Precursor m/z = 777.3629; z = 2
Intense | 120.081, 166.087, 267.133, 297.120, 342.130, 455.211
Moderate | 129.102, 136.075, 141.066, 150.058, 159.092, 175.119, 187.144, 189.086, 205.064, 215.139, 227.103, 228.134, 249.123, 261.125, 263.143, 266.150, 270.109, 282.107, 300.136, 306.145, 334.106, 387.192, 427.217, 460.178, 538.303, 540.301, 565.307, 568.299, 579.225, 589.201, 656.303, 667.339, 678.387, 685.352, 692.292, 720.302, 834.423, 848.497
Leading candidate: M[Oxidation]GESWIPEDLLTF
Assignment confidence: fair
Other contenders: n/a
Measured neutral mass: 1552.711 Da
Explained peaks:
166.087	y1
267.133	y2
834.423	y7
205.064	b2
334.106	b3
720.302	b6
249.123	y2-H2O
141.066	b2-CH4SO
270.109	b3-CH4SO
589.201	b5-H2O
656.303	b6-CH4SO
342.130	int PED
455.211	int IPED
568.299	int PEDLL
120.081	Imm-F
159.092	Imm-W

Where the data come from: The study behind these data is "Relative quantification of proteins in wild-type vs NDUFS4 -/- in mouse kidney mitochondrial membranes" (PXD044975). The sample is from Mus musculus. Sample conditions: material: kidney mitochondrial membranes; genotype: wild type; health: healthy; time: age 4-5 weeks. Digested with trypsin. Instrument: Q Exactive HF, HCD.